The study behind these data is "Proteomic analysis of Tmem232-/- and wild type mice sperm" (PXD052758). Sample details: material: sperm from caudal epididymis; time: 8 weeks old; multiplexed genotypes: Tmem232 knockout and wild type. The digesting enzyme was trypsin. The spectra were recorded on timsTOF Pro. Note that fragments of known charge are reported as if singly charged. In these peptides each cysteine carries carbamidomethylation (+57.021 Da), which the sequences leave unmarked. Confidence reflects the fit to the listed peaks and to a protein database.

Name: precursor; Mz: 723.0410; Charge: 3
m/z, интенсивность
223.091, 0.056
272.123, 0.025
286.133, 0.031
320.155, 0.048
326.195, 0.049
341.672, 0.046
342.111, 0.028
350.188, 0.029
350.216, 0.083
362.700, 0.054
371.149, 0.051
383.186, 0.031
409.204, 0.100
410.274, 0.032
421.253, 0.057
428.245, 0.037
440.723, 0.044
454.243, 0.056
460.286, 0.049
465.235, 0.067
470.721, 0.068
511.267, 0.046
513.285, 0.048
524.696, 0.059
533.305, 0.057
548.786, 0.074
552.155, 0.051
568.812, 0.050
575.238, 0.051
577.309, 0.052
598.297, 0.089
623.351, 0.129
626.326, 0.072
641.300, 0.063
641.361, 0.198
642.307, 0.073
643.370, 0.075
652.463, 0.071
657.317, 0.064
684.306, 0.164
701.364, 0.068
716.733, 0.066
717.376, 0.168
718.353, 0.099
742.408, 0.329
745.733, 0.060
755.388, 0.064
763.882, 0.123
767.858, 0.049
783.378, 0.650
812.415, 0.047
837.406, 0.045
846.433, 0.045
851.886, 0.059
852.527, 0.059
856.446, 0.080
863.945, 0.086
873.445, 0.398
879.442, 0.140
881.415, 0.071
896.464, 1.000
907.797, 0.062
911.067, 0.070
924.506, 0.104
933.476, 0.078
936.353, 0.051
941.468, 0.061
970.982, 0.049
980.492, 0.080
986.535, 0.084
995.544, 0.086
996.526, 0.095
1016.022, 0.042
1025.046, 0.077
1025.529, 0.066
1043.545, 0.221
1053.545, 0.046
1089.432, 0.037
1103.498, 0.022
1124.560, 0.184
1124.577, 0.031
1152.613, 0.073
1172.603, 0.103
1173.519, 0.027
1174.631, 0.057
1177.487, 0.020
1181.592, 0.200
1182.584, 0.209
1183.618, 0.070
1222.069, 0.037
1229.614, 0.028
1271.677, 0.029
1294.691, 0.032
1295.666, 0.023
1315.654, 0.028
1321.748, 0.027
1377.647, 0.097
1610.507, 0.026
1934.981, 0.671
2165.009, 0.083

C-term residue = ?
T = threonine.

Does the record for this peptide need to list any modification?
No, none.

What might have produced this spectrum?
VIHDNFGIVEGLMTTVHAIT, probability 0.99

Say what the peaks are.
641.36: y6 | 742.41: y7 | 873.45: y8 | 986.54: y9 | 1043.55: y10 | 1172.60: y11 | 1271.68: y12 | 350.22: b3 | 783.38: b7 | 896.46: b8 | 995.54: b9 | 1124.58: b10 | 1181.59: b11 | 1294.69: b12 | 763.88: b14^2+ | 863.95: b16^2+ | 1934.98: b18 | 623.35: y6-H2O | 362.70: y7-H2O^2+ | 1025.53: y10-H2O | 513.29: y10-H2O^2+ | 383.19: b7-H2O^2+ | 879.44: b8-NH3 | 755.39: b14-NH3^2+ | 1016.02: b19-NH3^2+ | 717.38: precursor-NH3^3+ | 421.25: VHAI internal

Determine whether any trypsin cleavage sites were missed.
No site was missed.

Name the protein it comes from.
Glyceraldehyde-3-phosphate dehydrogenase (Gapdh, P16858), residues 161 to 180 (other genes whose proteins hold it: 3).